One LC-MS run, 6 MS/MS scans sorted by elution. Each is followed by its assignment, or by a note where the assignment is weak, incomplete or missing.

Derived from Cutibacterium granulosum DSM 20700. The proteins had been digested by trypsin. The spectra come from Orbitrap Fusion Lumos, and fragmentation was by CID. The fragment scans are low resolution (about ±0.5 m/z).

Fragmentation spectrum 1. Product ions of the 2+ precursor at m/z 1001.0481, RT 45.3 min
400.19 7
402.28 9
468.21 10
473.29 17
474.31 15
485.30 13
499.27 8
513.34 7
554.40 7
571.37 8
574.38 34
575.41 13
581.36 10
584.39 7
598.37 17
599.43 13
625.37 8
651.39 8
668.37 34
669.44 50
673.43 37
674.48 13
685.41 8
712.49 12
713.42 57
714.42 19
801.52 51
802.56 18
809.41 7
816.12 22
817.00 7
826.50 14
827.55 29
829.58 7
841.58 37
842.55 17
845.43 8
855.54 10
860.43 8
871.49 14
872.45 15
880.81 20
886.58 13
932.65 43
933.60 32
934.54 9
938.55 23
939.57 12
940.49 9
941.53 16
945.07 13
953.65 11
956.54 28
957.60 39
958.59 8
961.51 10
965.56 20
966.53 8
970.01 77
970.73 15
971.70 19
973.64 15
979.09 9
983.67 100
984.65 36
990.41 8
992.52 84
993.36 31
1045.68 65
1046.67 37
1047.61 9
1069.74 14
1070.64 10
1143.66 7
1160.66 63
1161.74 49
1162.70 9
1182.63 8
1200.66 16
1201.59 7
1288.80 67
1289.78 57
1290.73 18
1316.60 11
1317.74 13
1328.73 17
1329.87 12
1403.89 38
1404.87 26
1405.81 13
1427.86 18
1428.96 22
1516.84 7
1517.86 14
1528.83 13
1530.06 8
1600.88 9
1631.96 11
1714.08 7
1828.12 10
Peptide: IKENLDKN[Deamidated]LMQVTALNR (firm)
Elemental formula: C85H149N25O28S; Protein match: Fumarate hydratase class II (fumC, U1FE75); Measured neutral mass: 2000.082 Da
Fragment matches: y3 = 402.28, b4-NH3 = 468.21, y4 = 473.29, b4 = 485.30, y5 = 574.38, y5 13C = 575.41, b5-NH3 = 581.36, b5 = 598.37, y6 = 673.43, y6 13C = 674.48, a6 = 685.41, b6 = 713.42, b6 13C = 714.42, y7 = 801.52, y7 13C = 802.56, y14(2+) = 816.12, b7 = 841.58, b7 13C = 842.55, y8 = 932.65, y8 13C = 933.60, b8-H2O = 938.55, b8 = 956.54, parent-H2O(2+) = 992.52, y9 = 1045.68, y9 13C = 1046.67, b9 = 1069.74, b9 13C = 1070.64, y10-NH3 = 1143.66, y10 = 1160.66, y10 13C = 1161.74, b10-H2O = 1182.63, b10 = 1200.66, b10 13C = 1201.59, y11 = 1288.80, y11 13C = 1289.78, b11 = 1328.73, b11 13C = 1329.87, y12 = 1403.89, y12 13C = 1404.87, b12 = 1427.86, y13 = 1516.84, b13 = 1528.83

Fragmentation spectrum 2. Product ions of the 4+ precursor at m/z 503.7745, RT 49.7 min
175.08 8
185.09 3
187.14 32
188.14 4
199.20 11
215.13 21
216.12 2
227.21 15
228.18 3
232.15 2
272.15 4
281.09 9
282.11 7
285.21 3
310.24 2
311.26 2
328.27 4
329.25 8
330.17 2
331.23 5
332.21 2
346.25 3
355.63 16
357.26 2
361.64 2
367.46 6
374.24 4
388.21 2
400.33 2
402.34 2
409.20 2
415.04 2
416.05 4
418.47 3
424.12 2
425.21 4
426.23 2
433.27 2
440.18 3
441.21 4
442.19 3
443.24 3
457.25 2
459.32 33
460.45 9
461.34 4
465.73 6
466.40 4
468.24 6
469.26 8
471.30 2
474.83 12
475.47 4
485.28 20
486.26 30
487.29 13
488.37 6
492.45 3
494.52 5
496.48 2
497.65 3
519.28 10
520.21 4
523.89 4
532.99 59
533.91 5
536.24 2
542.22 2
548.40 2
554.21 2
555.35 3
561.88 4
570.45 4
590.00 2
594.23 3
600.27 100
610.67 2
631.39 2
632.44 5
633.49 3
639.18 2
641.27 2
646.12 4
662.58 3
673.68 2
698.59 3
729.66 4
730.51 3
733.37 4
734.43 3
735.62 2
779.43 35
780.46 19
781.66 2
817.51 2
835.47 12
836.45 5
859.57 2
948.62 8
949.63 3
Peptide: TIN[Deamidated]SHPALLPSFPGIHGPR (good)
Elemental formula: C92H142N26O25; Protein match: Phosphoribosylglycinamide formyltransferase (purN, U1EX13); Measured neutral mass: 2011.069 Da
Fragment matches: y1 = 175.08, a2 = 187.14, b2 = 215.13, y2 = 272.15, y3 = 329.25, y10(3+) = 355.63, b9(2+) = 474.83, y10(2+) = 532.99, b5-H2O = 536.24, b5 = 554.21, y17(3+) = 600.27, y7 = 733.37, b8 = 835.47, b8 13C = 836.45, b9 = 948.62, b9 13C = 949.63

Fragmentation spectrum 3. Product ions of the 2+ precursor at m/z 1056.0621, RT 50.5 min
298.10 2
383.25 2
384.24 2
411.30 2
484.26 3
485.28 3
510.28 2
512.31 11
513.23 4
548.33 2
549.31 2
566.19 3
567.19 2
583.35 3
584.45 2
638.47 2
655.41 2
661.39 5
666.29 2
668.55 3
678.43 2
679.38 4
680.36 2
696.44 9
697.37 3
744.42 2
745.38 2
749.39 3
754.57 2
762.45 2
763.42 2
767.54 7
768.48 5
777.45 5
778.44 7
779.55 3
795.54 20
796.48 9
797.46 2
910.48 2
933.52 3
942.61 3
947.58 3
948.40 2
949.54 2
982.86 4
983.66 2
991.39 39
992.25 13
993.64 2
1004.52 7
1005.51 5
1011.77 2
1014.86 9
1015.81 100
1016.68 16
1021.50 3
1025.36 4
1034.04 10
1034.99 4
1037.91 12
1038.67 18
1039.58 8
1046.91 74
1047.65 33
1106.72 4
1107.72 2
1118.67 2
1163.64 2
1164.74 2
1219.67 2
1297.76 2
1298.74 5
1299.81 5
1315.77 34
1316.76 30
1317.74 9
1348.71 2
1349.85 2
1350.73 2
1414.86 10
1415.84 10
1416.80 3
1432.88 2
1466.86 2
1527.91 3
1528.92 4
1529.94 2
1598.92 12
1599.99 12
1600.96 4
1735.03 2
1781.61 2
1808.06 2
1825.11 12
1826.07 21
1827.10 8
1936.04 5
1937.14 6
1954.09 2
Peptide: ERPEAIVPTLGGQTGLNMAR picked at isotope +1 (fair); alternatively ERPEAIVPTLGGQ[Deamidated]TGLNMAR (speculative)
Protein match: Carbamoyl phosphate synthase large chain (carB, A0A9X5LSU7); Measured neutral mass: 2110.110 Da (M+1 peak)
Fragment matches (top candidate): b3 = 383.25, a4 = 484.26, b4 = 512.31, b4 13C = 513.23, b5-NH3 = 566.19, b5 = 583.35, y6 = 661.39, a6 = 668.55, b6-H2O = 678.43, b6-NH3 = 679.38, b6-NH3 13C = 680.36, b6 = 696.44, b6 13C = 697.37, y7-H2O = 744.42, y7 = 762.45, a7 = 767.54, b7-H2O = 777.45, b7-NH3 = 778.44, b7-NH3 13C = 779.55, b7 = 795.54, b7 13C = 796.48, y9 = 947.58, y9 13C = 948.40, y19(2+) = 991.39, b9 = 993.64, y10 = 1004.52, y10 13C = 1005.51, parent-H2O(2+) = 1046.91, b10 = 1106.72, b10 13C = 1107.72, b11 = 1163.64, b11 13C = 1164.74, y13-H2O = 1297.76, y13-NH3 = 1298.74, y13 = 1315.77, y13 13C = 1316.76, b13 = 1348.71, b13 13C = 1349.85, y14 = 1414.86, y14 13C = 1415.84, y15 = 1527.91, y16 = 1598.92, y16 13C = 1599.99, y18-NH3 = 1808.06, y18 = 1825.11, b19 = 1936.04, b19 13C = 1937.14

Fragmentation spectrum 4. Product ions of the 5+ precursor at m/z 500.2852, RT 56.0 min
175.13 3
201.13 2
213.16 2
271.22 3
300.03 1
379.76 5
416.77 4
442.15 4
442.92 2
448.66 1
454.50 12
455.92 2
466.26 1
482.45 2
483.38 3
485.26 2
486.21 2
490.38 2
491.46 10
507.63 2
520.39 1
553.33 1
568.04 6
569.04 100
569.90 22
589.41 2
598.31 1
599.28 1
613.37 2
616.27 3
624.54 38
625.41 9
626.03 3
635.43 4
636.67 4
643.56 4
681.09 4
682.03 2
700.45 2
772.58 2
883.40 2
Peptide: HAAELLKQENLLPDVVHTSLLR picked at isotope +1 (good)
Elemental formula: C111H186N32O33; Measured neutral mass: 2496.390 Da (M+1 peak)
Fragment matches: y1 = 175.13, y2-NH3 = 271.22, b12(3+) = 454.50, b10(2+) = 568.04, y10(2+) = 569.04, b11(2+) = 624.54, b6 = 635.43, b12(2+) = 681.09

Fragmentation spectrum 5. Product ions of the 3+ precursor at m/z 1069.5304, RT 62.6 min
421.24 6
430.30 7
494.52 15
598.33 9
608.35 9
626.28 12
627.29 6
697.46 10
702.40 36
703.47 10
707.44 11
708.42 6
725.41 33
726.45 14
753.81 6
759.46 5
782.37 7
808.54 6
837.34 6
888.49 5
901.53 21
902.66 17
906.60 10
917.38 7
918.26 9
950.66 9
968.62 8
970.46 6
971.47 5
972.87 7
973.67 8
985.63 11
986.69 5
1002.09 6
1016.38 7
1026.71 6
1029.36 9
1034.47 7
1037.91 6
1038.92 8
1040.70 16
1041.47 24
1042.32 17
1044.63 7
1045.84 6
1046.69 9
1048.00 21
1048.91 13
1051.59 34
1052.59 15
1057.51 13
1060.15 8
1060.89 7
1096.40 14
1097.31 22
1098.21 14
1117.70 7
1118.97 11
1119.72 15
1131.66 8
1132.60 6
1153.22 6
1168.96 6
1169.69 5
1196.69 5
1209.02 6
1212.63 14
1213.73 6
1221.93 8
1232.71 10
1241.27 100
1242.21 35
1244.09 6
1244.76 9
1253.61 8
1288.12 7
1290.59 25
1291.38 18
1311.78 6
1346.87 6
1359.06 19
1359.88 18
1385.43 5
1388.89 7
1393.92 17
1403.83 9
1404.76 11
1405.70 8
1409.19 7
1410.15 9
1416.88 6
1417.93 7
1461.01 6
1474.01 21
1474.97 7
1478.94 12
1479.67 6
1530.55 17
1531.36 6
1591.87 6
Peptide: HLGLPDSVTVC[Carbamidomethyl]HDIAGMGNTSAASIPIAMDR (good)
Elemental formula: C134H220N40O45S3; Measured neutral mass: 3205.569 Da
Fragment matches: y6 = 702.40, y6 13C = 703.47, b15(2+) = 808.54, y18(2+) = 888.49, y9 = 973.67, y10 = 1044.63, b22(2+) = 1117.70, y11 = 1131.66, y11 13C = 1132.60, b23(2+) = 1153.22, b24(2+) = 1196.69, y12 = 1232.71, y13 = 1346.87, b28(2+) or y27(2+) = 1393.92, y14 = 1403.83, y29(2+) = 1478.94, y16 = 1591.87

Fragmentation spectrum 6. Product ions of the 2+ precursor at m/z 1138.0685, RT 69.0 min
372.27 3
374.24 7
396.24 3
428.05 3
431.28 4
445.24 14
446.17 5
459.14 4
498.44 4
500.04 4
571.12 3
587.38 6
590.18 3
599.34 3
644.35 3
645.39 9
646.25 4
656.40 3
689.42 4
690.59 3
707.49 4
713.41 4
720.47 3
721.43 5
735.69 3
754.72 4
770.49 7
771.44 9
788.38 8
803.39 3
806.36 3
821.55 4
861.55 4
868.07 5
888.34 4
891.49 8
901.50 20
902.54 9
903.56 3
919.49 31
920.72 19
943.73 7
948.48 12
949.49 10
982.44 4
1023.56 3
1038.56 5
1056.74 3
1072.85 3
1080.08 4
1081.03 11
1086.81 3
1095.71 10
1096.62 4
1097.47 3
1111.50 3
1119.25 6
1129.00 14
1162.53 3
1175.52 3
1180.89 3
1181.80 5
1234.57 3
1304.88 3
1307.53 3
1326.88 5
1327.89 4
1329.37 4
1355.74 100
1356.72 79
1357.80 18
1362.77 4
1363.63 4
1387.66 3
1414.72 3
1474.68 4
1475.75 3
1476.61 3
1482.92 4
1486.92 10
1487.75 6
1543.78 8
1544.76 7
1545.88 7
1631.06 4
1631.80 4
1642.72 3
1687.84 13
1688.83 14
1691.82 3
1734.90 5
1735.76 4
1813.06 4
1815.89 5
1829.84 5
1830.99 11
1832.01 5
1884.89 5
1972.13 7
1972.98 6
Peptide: VVIFGAGSGMPYFSTDTVAAQR picked at isotope +1 (firm)
Elemental formula: C102H156N26O31S; Protein match: Uridylate kinase (pyrH, U1FFM1); Measured neutral mass: 2274.122 Da (M+1 peak)
Fragment matches: y3 = 374.24, a4 = 431.28, y4 = 445.24, y4 13C = 446.17, b5-H2O = 498.44, b6 = 587.38, b7 = 644.35, y6 = 645.39, y6 13C = 646.25, b8-H2O = 713.41, b9-H2O = 770.49, b9-NH3 = 771.44, b9 = 788.38, y8 = 861.55, a10 = 891.49, b10-H2O = 901.50, b10-H2O 13C = 902.54, b10 = 919.49, y9 = 948.48, y20(2+) = 1038.56, y10 = 1095.71, y10 13C = 1096.62, y12 = 1355.74, y12 13C = 1356.72, y13 = 1486.92, y13 13C = 1487.75, y14 = 1543.78, y14 13C = 1544.76, y16 = 1687.84, y16 13C = 1688.83, y18 = 1815.89, b18 = 1829.84